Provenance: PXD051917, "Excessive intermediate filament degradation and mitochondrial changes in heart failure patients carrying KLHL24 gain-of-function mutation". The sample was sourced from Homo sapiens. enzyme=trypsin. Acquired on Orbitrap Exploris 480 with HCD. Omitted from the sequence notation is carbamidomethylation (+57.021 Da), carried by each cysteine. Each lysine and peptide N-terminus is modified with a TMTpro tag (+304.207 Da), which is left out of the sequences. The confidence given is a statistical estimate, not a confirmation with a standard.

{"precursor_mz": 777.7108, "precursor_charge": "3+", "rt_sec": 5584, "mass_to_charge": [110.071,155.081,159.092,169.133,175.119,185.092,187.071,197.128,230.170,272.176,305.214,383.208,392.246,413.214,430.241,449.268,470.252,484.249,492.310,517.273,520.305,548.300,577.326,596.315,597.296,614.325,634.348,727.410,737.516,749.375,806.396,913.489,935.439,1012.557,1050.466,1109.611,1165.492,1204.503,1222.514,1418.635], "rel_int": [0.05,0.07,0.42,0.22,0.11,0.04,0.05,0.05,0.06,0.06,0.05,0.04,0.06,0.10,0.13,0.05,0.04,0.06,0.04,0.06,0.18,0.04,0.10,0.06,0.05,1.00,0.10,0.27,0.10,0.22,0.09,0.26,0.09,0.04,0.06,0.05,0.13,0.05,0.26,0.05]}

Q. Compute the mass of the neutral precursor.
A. In daltons, 2330.111, from (m/z − 1.00728) × 3.

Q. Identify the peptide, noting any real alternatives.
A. SGAGGDGEDDGPVWIPSPASR
Match confidence: 99%
Also possible: none close

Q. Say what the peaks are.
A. 614.325 [y6] | 159.092 [imm(W)] | 727.410 [y7] | 1222.514 [b11] | 913.489 [y8] | 169.133 [int(PV-CO)] | 749.375 [b6] | 520.305 [b3] | 430.241 [y4] | 1165.492 [b10] | 175.119 [y1] | 413.214 [y4-NH3] | 577.326 [b4] | 634.348 [b5] | 806.396 [b7] | 935.439 [b8] | 155.081 [int(GP)] | 392.246 [b1] | 1050.466 [b9] | 517.273 [y5] | 596.315 [y6-H2O] | 197.128 [int(PV)] | 449.268 [b2] | 597.296 [y6-NH3] | 1418.635 [b13] | 1109.611 [y10] | 187.071 [int(GE)] | 1204.503 [b11-H2O] | 305.214 [tag ion] | 185.092 [int(PS)] | 383.208 [int(PVW)] | 492.310 [a3] | 1012.557 [y9]

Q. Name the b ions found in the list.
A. b1, b2, b3, b4, b5, b6, b7, b8, b9, b10, b11 and b13.